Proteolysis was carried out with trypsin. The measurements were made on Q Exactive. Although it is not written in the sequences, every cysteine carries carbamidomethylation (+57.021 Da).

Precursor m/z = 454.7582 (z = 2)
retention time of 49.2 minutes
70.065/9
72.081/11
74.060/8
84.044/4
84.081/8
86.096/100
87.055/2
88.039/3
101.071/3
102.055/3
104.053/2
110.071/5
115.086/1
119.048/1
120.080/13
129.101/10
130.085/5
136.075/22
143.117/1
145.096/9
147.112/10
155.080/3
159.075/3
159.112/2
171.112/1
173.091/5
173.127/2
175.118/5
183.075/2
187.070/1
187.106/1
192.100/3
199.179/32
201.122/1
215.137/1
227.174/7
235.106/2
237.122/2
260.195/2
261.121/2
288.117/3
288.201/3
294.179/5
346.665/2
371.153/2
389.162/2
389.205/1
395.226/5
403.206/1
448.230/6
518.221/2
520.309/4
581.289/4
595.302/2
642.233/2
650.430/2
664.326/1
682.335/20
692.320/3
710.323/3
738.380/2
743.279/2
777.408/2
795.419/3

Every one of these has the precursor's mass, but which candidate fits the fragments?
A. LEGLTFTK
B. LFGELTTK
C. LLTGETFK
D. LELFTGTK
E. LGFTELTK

Which one? C, LLTGETFK. b and y ion matches: 3 for A, 2 for B, 7 for C, 2 for D and 3 for E.

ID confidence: very strong, 99%
What each peak is:
| m/z | ion |
|---|---|
| 74.060 | Imm-T |
| 84.044 | Imm-E-H2O |
| 84.081 | Imm-K-NH3 |
| 86.096 | Imm-L/I |
| 102.055 | Imm-E |
| 120.080 | Imm-F |
| 129.101 | y1-H2O |
| 130.085 | y1-NH3 |
| 147.112 | y1 |
| 159.075 | int. TG |
| 187.070 | int. GE |
| 199.179 | a2 |
| 215.137 | int. LT |
| 227.174 | b2 |
| 288.117 | int. TGE |
| 294.179 | y2 |
| 389.162 | int. TGET |
| 389.205 | y7-H2O++ |
| 395.226 | y3 |
| 581.289 | y5 |
| 664.326 | y6-H2O |
| 682.335 | y6 |
| 777.408 | y7-H2O |
| 795.419 | y7 |